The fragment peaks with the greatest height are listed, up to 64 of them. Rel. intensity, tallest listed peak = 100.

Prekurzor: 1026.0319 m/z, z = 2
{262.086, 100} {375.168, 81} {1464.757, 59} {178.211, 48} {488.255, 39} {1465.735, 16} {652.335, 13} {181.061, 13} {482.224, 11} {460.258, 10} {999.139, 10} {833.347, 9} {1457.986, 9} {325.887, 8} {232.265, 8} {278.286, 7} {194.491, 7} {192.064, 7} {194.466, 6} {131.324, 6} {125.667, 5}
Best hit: NM(ox)IIVPEMVGSIVGIYN(deam)GK
How sure: medium
Observed mass: 2050.049 Da
Marked peaks:
y4 482.224
y6 +GI 652.335
y14 1464.757
b2 +NM(ox) 262.086
b3 +I 375.168
b4 +I 488.255
a4 460.258

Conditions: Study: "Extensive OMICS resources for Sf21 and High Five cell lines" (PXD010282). Species listed for the study: Spodoptera frugiperda and Trichoplusia ni. Conditions of this sample: strain: High Five; material: cells; extract: tryptic peptides, high pH reversed-phase prefractionated; method: MaxQuant Andromeda peak list, HCD FTMS. Digested with trypsin. The peak lists were processed by MaxQuant, which moves fragments of known charge to their 1+ m/z.